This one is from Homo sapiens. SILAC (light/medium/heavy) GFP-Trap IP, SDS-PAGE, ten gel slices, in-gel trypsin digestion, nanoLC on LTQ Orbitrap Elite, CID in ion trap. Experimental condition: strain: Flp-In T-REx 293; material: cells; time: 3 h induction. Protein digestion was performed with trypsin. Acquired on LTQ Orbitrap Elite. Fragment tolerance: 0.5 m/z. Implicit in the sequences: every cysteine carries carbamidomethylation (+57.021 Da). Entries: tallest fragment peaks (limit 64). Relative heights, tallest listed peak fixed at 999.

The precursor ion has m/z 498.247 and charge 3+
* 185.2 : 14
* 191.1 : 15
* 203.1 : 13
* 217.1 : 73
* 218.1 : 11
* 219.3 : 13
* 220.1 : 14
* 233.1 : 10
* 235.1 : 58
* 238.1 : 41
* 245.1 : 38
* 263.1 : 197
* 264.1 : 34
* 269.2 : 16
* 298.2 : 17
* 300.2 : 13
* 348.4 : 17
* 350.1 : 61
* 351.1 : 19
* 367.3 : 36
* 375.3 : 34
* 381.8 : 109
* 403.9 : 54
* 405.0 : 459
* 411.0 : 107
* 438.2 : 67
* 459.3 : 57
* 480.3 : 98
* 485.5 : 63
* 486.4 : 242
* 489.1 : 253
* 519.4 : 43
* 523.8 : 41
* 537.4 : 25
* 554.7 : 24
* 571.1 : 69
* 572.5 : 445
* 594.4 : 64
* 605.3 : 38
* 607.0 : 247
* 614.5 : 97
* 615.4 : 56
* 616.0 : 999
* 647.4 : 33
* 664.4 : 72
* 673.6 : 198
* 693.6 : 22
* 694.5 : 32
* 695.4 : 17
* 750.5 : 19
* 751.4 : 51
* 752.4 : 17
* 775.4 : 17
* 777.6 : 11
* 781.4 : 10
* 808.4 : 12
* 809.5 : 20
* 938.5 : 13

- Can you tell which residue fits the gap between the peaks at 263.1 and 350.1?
  Observed difference: 87.0. Matching residue: serine (S). Residue mass: 87.0.

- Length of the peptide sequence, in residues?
  13 amino acid residues.

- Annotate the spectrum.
  367.3 y(2)
438.2 y(3)
537.4 y(4)
594.4 y(5)
693.6 y(6)
459.3 y(8)++
523.8 y(9)++
572.5 y(10)++
616.0 y(11)++
411.0 y(11)+++
673.6 y(12)++
263.1 b(2)
350.1 b(3)
607.0 y(11)-H2O++
405.0 y(11)-H2O+++
245.1 b(2)-H2O
235.1 a(2)
351.1 b(3) iso1

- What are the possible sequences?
  FDSPESHVGVAWR(+6)
Posterior probability: 99%

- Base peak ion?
  Peak m/z 616.0 -> y(11)++: the last 11 residues (SPESHVGVAWR), charge 2+.